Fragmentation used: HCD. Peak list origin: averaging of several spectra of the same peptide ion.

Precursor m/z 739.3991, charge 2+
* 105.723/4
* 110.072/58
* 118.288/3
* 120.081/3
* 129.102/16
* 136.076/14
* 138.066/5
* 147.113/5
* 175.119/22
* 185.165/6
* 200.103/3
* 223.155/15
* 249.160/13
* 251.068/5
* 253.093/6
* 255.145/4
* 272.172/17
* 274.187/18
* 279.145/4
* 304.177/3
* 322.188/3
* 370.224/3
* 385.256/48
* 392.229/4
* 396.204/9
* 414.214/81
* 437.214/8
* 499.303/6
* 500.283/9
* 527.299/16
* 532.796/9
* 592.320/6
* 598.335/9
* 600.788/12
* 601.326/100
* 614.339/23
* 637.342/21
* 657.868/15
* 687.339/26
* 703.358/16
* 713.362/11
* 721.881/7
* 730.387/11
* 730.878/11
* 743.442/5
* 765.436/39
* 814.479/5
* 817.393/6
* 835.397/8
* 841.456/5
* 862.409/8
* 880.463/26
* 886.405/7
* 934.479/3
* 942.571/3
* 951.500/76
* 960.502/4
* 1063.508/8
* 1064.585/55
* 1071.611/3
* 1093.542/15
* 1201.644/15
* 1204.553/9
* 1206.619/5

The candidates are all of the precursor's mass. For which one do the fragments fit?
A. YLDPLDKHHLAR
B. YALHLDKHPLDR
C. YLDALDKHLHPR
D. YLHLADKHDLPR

The answer is D, YLHLADKHDLPR. Count the b and y ions that match: 4 for A, 9 for B, 6 for C and 20 for D.

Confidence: 99%
Identified fragments: 601.33 -> y10++, 414.21 -> b3, 951.50 -> y8, 110.07 -> Imm-H, 1064.59 -> y9, 385.26 -> y3, 765.44 -> y6, 880.46 -> y7, 175.12 -> y1, 637.34 -> y5, 272.17 -> y2, 527.30 -> b4, 1201.64 -> y10, 657.87 -> y11++, 1093.54 -> b9, 136.08 -> Imm-Y, 249.16 -> a2, 730.88 -> prec-H2O++ isotope, 713.36 -> b6, 730.39 -> prec-H2O++, 532.80 -> y9++, 396.20 -> b3-H2O, 500.28 -> y4, 598.34 -> b5, 437.21 -> internal HLAD, 499.30 -> a4, 253.09 -> internal HD, 592.32 -> y10-H2O++, 1206.62 -> b10, 841.46 -> b7, 960.50 -> b8-H2O, 255.15 -> y2-NH3, 322.19 -> internal HLA, 934.48 -> y8-NH3